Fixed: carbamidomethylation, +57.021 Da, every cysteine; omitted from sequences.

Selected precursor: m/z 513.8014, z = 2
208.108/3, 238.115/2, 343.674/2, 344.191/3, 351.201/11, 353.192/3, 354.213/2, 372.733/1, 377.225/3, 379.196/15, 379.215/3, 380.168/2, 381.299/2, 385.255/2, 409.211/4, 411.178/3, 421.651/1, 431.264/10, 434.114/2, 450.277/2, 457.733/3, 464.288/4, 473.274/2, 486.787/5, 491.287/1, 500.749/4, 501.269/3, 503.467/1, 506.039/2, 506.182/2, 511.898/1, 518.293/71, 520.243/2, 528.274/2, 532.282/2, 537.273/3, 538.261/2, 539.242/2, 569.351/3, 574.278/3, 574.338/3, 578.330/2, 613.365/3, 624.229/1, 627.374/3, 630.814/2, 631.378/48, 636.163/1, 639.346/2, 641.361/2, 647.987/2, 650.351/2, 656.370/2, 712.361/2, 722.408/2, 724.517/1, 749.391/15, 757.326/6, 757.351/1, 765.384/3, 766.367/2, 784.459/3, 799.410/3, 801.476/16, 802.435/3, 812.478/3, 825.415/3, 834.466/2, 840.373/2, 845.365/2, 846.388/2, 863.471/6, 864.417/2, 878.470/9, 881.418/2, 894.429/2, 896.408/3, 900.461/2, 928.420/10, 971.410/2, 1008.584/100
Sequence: QPGLISGNIK
Match confidence: 0.99
Matched intensity: 42%
Backbone bonds with an ion: 5 of 9
Order taken from the database: Q1-P2, G7-K10
Annotated peaks: 208.108 (b2-18) | 372.733 (y7^2) | 379.196 (b4-17) | 431.264 (y4) | 501.269 (y5-17) | 518.293 (y5) | 578.330 (b6-18) | 613.365 (y6-18) | 631.378 (y6) | 749.391 (b8-18) | 784.459 (y8-17) | 801.476 (y8) | 863.471 (b9-17)

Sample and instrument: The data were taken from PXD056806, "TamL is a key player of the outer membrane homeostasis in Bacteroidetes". In terms of species, the sample is from Flavobacterium johnsoniae. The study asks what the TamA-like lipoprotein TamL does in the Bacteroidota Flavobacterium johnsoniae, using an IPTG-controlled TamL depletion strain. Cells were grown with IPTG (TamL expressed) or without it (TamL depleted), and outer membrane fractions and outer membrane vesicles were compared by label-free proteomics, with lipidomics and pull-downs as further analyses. Sample conditions: medium: CYE medium. Cleaved with trypsin. Mass spectrometer: timsTOF Pro.